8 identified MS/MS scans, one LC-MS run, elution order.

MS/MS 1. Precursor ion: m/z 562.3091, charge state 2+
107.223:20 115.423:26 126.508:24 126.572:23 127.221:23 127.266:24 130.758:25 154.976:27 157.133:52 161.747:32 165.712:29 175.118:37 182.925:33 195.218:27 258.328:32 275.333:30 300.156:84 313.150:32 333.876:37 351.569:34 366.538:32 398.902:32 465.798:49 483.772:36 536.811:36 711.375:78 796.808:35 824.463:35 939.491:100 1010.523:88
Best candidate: IADIVQHAEK (confidence 90%)
Share of listed intensity explained: 37%; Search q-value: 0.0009; Source protein: Hypothetical lipoprotein (Fjoh_1698, A5FJ83)
Annotated peaks:
y8 939.491
y9 1010.523
b3 300.156
y6 711.375
a2 157.133
y7 824.463

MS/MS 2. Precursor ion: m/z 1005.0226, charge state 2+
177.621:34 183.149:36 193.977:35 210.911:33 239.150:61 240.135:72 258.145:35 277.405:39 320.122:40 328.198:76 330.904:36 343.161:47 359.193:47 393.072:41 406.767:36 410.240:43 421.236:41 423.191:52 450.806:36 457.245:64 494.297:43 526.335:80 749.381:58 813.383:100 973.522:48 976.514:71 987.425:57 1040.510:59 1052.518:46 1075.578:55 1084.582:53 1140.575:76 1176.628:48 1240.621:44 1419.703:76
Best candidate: KQAVVDQTVGGINYLM(+15.99)EK (confidence 90%)
Share of listed intensity explained: 56%; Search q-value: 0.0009; Source protein: Dihydrolipoyl dehydrogenase (Fjoh_2133, A5FI10)
Annotated peaks:
y6 813.383
b5 526.335
y13-CH4SO 1419.703
b3 328.198
b2-NH3 240.135
y9-CH4SO 976.514
b2-H2O 239.150
y9 1040.510
y6-CH4SO 749.381
y10-CH4SO 1075.578
y3 423.191
y11-CH4SO 1176.628
y3-CH4SO 359.193
internal VDQ 343.161
y11 1240.621
b4-NH3 410.240
y2-H2O 258.145

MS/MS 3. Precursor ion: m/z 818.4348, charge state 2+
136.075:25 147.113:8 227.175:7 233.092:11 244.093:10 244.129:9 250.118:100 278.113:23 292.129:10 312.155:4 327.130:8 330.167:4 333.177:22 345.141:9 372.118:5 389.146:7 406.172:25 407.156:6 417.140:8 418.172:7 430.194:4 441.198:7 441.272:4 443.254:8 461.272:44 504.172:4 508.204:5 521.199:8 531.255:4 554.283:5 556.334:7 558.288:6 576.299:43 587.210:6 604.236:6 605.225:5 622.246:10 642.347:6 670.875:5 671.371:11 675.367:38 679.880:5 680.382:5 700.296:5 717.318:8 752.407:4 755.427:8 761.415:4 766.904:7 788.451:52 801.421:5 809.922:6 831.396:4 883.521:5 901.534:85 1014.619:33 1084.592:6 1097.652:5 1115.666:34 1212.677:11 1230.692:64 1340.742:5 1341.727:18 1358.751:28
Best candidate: NYQDTILLVDKGEK (confidence 99%)
Share of listed intensity explained: 89%; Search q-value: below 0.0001; Source protein: GHMP kinase (Fjoh_1389, A5FK40)
Annotated peaks:
a2 250.118
y8 901.534
y11 1230.692
y7 788.451
y4 461.272
y5 576.299
y6 675.367
y10 1115.666
y9 1014.619
y12 1358.751
b3 406.172
Y immonium 136.075
b2 278.113
y3 333.177
y12-NH3 1341.727
y12-NH3^2 671.371
y11-H2O 1212.677
internal QD 244.093
internal YQ 292.129
b5 622.246
internal QDT 345.141
internal DK 244.129
b4 521.199
internal QDT-H2O 327.130
b6-H2O 717.318
y1 147.113
internal IL 227.175
b3-NH3 389.146
b5-H2O 604.236
y5-H2O 558.288
precursor-NH3^2 809.922
internal YQD 407.156
internal YQDT 508.204
y12-H2O 1340.742
y12^2 M+1 680.382
y12^2 679.880
b5-NH3 605.225
y8-H2O 883.521
y10-H2O 1097.652
y12-H2O^2 670.875
internal DTI-H2O 312.155
internal DTI 330.167
internal DKGE 430.194
b4-NH3 504.172
internal LLVD 441.272
b7-NH3 831.396
y13^2 761.415
y13-H2O^2 752.407

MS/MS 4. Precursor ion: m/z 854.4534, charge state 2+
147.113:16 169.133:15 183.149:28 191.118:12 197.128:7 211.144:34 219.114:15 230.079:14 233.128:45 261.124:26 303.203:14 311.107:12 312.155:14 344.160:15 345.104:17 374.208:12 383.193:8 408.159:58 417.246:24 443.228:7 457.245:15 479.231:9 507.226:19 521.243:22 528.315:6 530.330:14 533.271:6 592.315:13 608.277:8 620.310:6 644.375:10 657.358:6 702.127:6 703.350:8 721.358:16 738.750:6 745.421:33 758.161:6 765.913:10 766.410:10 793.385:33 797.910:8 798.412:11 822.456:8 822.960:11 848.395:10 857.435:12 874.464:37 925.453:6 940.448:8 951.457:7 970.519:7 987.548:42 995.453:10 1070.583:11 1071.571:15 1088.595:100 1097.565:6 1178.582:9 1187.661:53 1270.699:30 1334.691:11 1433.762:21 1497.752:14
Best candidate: LPYM(+15.99)VTLETNLNGVK (confidence 99%)
Share of listed intensity explained: 78%; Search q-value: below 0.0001; Source protein: Endonuclease/exonuclease/phosphatase (Fjoh_0074, A5FNW0)
Annotated peaks:
y10 1088.595
internal PYM(+15.99) 408.159
y11 1187.661
internal PY-CO 233.128
y9 987.548
y8 874.464
b2 211.144
y7 745.421
y12-CH4SO 1270.699
a2 183.149
internal PY 261.124
y4 417.246
b4 521.243
y13-CH4SO 1433.762
internal PYM(+15.99)V 507.226
b6 721.358
y1 147.113
b4-CH4SO 457.245
y10-NH3 1071.571
y5 530.330
y13 1497.752
y3 303.203
a5 592.315
y8-NH3 857.435
internal YM(+15.99) 311.107
b3 374.208
precursor-CH4SO^2 M+1 822.960
y12 1334.691
y14^2 M+1 798.412
y10-H2O 1070.583
y14-CH4SO^2 M+1 766.410
y14-CH4SO^2 765.913
y6 644.375
b10 1178.582
internal PYM(+15.99)VT 608.277
b6-H2O 703.350
y14^2 797.910
precursor-CH4SO^2 822.456
internal TNLN 443.228
y9-NH3 970.519
b6-CH4SO 657.358
b5 620.310

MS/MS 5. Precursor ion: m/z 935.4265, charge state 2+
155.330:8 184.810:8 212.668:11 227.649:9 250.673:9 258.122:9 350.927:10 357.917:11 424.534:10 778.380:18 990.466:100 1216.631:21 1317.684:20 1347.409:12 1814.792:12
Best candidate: C(+57.02)DNYTLIPDVNFENR (confidence 90%)
Share of listed intensity explained: 59%; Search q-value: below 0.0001; Source protein: Regulator of chromosome condensation, RCC1 (Fjoh_1189, A5FKP6)
Annotated peaks:
y8 990.466
y10 1216.631
y11 1317.684
y6 778.380

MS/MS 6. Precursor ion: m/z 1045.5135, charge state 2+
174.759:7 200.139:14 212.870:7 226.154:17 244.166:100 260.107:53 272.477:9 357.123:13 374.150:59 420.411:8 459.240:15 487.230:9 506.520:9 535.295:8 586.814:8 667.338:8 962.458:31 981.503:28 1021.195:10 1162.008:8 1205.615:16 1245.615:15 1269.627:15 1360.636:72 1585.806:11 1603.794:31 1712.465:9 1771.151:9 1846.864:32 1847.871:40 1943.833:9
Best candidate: MQNIPSVDLRDFLSDDPK (confidence 90%)
Share of listed intensity explained: 59%; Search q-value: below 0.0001; Source protein: 2OG-Fe(II) oxygenase (Fjoh_2839, A5FG14)
Annotated peaks:
y2 244.166
b3 374.150
b2 260.107
b16 M+1 1847.871
b16 1846.864
y14 1603.794
y2-H2O 226.154
y10 1205.615
b11 1269.627
a4 459.240
b3-NH3 357.123
b4 487.230

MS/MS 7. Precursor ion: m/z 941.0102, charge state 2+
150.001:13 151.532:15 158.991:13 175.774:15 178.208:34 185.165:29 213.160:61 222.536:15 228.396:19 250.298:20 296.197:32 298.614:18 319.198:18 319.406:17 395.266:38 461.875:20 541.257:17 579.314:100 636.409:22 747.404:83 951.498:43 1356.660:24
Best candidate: VLVTIGAFEGFPAPYATK (confidence 90%)
Share of listed intensity explained: 59%; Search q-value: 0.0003; Source protein: Ig-like domain-containing protein (Fjoh_2273, A5FHL5)
Annotated peaks:
y5 579.314
y7 747.404
b2 213.160
y9 951.498
b4-H2O 395.266
a2 185.165
b7-H2O 636.409
y3 319.198

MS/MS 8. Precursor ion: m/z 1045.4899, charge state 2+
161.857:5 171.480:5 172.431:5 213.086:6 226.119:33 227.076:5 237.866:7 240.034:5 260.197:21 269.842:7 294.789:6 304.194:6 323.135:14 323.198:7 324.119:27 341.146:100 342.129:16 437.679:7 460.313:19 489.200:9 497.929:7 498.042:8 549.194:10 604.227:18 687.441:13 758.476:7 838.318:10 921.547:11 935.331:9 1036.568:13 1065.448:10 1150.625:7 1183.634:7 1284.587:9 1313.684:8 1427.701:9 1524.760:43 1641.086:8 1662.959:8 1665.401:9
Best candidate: (-17.03)-QNPQDPDEFDYANITVLK (confidence 99%)
Share of listed intensity explained: 63%; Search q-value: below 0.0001; Source protein: VWFA domain-containing protein (Fjoh_2058, A5FI82)
Annotated peaks:
internal PQD 341.146
y13 1524.760
internal PDE-H2O 324.119
y2 260.197
y4 460.313
internal PDEFD 604.227
internal PDE 342.129
b3 323.135
y6 687.441
y9 1036.568
y8 921.547
b5-NH3 549.194
y12 1427.701
internal PDEF 489.200
y10 1183.634
y7 758.476

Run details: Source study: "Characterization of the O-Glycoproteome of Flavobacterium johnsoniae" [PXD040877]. Organism(s): Flavobacterium johnsoniae UW101. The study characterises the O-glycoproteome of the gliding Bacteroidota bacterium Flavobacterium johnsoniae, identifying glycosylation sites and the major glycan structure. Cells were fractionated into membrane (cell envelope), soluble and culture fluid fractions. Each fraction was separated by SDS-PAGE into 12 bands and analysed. Recorded for this sample: strain: UW101; extract: SDS-PAGE gel bands, trypsin digest. Cleavage enzyme: trypsin. Recorded on Orbitrap Fusion Lumos.